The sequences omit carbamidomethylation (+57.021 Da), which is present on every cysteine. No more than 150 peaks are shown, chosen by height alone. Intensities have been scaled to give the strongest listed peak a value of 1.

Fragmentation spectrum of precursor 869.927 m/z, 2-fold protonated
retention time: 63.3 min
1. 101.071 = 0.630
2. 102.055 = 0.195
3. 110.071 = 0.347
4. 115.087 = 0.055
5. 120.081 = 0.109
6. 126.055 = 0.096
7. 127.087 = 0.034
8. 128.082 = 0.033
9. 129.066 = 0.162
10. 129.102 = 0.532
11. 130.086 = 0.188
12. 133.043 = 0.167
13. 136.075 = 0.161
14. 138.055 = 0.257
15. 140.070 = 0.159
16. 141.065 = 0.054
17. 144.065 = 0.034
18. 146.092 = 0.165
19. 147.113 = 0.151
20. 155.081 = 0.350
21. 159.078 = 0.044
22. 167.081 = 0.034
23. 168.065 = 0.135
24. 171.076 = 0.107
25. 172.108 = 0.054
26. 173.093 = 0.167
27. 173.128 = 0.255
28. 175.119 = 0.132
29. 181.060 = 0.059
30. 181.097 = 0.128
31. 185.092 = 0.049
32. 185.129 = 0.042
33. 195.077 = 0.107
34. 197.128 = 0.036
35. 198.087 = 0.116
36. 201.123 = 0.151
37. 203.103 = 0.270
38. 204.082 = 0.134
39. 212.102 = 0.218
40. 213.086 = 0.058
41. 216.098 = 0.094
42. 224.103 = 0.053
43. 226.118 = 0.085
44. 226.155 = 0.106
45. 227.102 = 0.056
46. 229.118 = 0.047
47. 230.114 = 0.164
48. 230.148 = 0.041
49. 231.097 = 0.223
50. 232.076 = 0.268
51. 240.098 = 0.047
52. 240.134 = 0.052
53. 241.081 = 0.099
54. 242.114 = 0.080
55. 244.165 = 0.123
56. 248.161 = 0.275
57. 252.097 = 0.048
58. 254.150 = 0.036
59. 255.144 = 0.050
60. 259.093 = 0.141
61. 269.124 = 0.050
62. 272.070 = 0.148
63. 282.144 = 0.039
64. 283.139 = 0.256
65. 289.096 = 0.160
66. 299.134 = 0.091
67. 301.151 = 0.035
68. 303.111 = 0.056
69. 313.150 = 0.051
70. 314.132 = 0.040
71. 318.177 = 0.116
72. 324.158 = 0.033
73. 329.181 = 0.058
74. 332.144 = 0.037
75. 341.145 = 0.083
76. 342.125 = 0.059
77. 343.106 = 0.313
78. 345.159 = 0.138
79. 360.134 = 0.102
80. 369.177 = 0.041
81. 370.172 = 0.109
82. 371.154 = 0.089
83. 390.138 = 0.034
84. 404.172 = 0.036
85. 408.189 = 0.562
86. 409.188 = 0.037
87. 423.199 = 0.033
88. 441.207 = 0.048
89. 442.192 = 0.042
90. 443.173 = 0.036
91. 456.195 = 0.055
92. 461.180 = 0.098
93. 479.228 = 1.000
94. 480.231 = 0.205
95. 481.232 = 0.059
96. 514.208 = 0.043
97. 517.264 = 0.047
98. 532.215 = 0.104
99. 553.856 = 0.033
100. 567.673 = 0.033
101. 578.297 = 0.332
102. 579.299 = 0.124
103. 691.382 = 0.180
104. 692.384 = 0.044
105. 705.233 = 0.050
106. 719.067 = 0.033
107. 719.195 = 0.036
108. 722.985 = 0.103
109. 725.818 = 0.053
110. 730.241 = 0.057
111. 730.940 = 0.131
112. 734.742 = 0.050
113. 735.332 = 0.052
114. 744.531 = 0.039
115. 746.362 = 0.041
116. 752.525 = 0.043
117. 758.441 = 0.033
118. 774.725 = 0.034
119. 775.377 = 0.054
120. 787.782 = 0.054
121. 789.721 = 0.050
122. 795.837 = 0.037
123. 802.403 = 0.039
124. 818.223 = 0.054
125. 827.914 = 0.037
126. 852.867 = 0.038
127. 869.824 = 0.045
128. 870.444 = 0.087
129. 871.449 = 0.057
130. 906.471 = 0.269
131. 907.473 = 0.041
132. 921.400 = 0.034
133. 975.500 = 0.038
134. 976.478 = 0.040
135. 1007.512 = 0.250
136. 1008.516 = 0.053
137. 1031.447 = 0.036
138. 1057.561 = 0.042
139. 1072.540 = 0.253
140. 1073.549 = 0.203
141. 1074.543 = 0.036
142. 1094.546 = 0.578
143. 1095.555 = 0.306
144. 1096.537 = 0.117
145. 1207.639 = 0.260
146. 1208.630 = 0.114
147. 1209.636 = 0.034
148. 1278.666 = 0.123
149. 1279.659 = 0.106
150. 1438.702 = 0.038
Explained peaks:
y1	147.113
y2	248.161
y3	408.189
y4	479.228
y5	578.297
y6	691.382
y8	906.471
y9	1007.512
y10	1094.546
y11	1207.639
y12	1278.666
y13	1438.702
b2	173.093
b3	301.151
b4	461.180
b5	532.215
y1-H2O	129.102
y1-NH3	130.086
y2-H2O	230.148
y7-NH3	802.403
y14-NH3++	775.377
b2-H2O	155.081
b3-H2O	283.139
b4-H2O	443.173
b5-H2O	514.208
b10-NH3	1031.447
int. SQL	329.181
int. CAL	345.159
int. QCA	360.134
Imm-Q	101.071
Imm-C(cam)	133.043
y4 isotope	480.231
y4 2nd isotope	481.232
y5 isotope	579.299
y6 isotope	692.384
y8 isotope	907.473
y9 isotope	1008.516
y10 isotope	1095.555
y12 isotope	1279.659
Peptide: ATQCALSTSQLVACTK, 99%
PTMs: only the fixed ones
Chemical formula: C70H123N21O26S2
Backbone bonds with an ion: 13 of 15

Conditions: The origin of the sample is Homo sapiens. Recorded for this sample: material: peripheral blood mononuclear cells; treatment: untreated control; extract: cytoplasmic proteins; method: LC-MS/MS, Q Exactive. Spectra were acquired by HCD fragmentation.